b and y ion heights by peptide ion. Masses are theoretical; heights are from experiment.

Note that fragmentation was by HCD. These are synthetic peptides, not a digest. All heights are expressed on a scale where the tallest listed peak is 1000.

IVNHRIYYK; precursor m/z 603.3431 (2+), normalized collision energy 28
147.113[375] y(1)
213.160[250] b(2)
310.176[375] y(2)
448.759[500] b(7)^2
473.239[125] y(3)
497.267[875] y(7)^2
530.290[500] b(8)^2
546.801[875] y(8)^2
620.363[125] b(5)
733.447[125] b(6)
742.425[125] y(5)
879.484[375] y(6)
896.510[500] b(7)
993.526[1000] y(7)
1059.573[500] b(8)

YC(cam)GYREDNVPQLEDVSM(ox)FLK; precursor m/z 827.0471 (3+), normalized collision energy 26
147.113[60] y(1)
260.197[30] y(2)
324.101[60] b(2)
407.265[30] y(3)
472.682[10] b(7)^2
529.703[190] b(8)^2
549.281[10] y(9)^2
554.301[30] y(4)
579.238[110] b(9)^2
613.310[10] y(10)^2
627.764[50] b(10)^2
641.333[100] y(5)
661.837[1000] y(11)^2
691.793[100] b(11)^2
700.287[10] b(5)
711.371[30] y(12)^2
740.401[70] y(6)
748.335[60] b(12)^2
812.857[10] b(13)^2
855.428[160] y(7)
919.904[10] b(15)^2
944.357[40] b(7)
984.471[250] y(8)
1058.400[240] b(8)
1078.520[80] y(18)^2
1097.555[240] y(9)
1157.468[820] b(9)
1225.613[60] y(10)
1322.666[290] y(11)
1382.579[30] b(11)

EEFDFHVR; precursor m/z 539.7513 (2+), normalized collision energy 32
175.119[410] y(1)
259.092[360] b(2)
274.187[450] y(2)
279.661[210] y(4)^2
337.174[200] y(5)^2
410.709[450] y(6)^2
411.246[670] y(3)
475.230[70] y(7)^2
558.315[980] y(4)
673.342[980] y(5)
820.410[1000] y(6)
949.453[100] y(7)